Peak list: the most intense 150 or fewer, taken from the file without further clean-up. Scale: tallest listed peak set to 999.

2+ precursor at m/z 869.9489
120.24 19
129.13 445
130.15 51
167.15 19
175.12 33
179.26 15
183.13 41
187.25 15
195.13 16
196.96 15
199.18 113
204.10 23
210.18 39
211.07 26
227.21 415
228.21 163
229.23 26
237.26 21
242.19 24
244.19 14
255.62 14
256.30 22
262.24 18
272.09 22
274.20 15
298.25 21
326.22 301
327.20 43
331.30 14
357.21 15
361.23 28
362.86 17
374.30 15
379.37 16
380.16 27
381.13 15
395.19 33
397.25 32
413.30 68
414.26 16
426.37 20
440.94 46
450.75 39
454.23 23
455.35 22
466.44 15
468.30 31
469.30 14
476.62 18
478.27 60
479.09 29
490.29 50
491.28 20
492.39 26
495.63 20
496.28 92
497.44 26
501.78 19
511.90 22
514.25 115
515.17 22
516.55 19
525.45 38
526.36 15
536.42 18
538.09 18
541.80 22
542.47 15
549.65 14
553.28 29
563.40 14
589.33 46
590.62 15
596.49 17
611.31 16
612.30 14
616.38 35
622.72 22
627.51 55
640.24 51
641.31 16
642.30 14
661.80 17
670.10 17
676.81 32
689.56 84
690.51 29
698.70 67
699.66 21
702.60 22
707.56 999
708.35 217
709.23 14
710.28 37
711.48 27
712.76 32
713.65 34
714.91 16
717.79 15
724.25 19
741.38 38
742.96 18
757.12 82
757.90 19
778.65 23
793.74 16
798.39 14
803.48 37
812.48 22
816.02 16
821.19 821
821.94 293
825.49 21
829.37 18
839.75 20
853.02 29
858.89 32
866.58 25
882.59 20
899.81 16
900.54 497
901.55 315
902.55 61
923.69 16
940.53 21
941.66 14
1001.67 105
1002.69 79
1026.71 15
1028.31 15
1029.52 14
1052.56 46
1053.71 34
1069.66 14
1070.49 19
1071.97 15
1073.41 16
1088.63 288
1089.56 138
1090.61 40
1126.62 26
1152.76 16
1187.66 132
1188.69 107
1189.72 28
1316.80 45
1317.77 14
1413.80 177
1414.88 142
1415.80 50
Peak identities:
175.12 → y1
272.09 → y2
1413.80 → y14
707.56 → y14^2
326.22 → b3
397.25 → b4
940.53 → y8-NH3
298.25 → a3
825.49 → a10
941.66 → y8-NH3 M+1
1414.88 → y14 M+1
Assignment: MPPATGGGLAESELRPR
ID confidence: 99%
Runners-up: none found
Calculated monoisotopic mass: 1737.8832 Da
Error: +0.0 ppm
Share of listed intensity explained: 19%
Backbone bonds with an ion: 4 of 16
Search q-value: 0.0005
From protein: Protein O-mannosyl-transferase 2 (POMT2, Q9UKY4)
Residues: 1-17
Species: Homo sapiens
Neutral mass: 1737.883 Da
Residues the ladder does not order: M1-P3, T5-R15

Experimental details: The sample was taken from Homo sapiens. Conditions of this sample: material: cerebrospinal fluid; time: first demyelinating attack. The proteins had been digested by trypsin. MS/MS acquired on Orbitrap Fusion. MS2 resolution: low (0.5 m/z tolerance).